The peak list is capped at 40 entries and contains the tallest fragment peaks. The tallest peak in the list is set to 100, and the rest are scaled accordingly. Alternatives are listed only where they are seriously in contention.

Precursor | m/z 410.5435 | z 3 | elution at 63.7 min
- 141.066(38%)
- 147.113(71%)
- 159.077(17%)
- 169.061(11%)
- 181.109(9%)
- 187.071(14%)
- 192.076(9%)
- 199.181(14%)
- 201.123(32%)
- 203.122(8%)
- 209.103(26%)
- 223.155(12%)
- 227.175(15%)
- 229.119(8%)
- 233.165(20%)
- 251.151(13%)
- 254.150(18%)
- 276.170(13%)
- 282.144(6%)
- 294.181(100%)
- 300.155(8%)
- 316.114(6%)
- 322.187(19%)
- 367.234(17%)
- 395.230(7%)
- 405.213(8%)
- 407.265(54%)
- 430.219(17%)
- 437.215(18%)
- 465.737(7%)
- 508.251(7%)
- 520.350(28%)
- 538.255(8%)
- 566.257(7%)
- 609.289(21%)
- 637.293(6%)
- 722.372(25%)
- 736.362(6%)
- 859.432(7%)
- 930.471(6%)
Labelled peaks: 294.18 (y2), 147.11 (y1), 201.12 (int(DI-CO)), 209.10 (int(AH)), 722.37 (y6), 609.29 (y5), 322.19 (int(IAH)), 437.22 (int(DIAH)), 430.22 (y7^2), 159.08 (a2), 187.07 (b2), 251.15 (int(HL)), 276.17 (y2-H2O), 223.16 (int(HL-CO)), 169.06 (b2-H2O), 181.11 (int(AH-CO)), 300.16 (b3), 405.21 (y3-H2O), 538.26 (y4), 229.12 (int(DI)), 859.43 (y7), 508.25 (b5), 465.74 (y8^2), 316.11 (int(ADE)), 282.14 (b3-H2O), 930.47 (y8)
Top candidate: ADIAHLADEFK, 99%
Modified residues: none; Chemical formula: C55H84N14O18; Calculated monoisotopic mass: 1228.6088 Da; Share of listed intensity explained: 67%; Backbone bonds with an ion: 8 of 10; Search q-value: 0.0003; Source protein: Aconitate hydratase, mitochondrial (ACO2, A0A9L0RDF4); Taxon: Equus caballus; Measured neutral mass: 1228.609 Da; Residues whose order the peaks leave open: A1-D2, D8-E9

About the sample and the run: The sample comes from Equus caballus. Proteins were digested with trypsin. Fragmentation type: HCD.